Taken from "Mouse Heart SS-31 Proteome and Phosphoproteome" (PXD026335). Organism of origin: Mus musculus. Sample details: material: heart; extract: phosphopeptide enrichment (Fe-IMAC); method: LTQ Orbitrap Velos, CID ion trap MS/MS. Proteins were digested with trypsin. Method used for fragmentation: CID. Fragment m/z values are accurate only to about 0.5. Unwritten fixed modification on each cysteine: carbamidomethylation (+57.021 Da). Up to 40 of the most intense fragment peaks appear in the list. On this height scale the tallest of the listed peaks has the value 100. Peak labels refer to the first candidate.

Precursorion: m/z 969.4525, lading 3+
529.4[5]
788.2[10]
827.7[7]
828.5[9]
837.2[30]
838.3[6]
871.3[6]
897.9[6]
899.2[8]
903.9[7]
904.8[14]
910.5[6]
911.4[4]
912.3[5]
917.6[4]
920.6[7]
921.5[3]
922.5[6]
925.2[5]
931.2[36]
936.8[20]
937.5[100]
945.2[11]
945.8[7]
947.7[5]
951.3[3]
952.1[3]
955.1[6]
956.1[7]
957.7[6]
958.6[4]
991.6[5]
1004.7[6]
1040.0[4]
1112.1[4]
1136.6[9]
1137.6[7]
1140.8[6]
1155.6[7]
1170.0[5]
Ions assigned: y5 at 529.4, y15-H3PO4^2+ or y14^2+ at 788.2, b15-H3PO4^2+ at 827.7, y8 at 828.5, y15^2+ at 837.2, b8 at 899.2, y16^2+ at 920.6, precursor-H3PO4^3+ at 936.8, y18^2+ at 1004.7, y20^2+ at 1112.1, b11-H3PO4 at 1136.6, b21-H3PO4^2+ at 1140.8, y11 at 1155.6
Rank 1: TPEKLDNTPAS[Phospho]PPRS[Phospho]PTEPSDTPIAK, 0.80
Observed mass: 2905.336 Da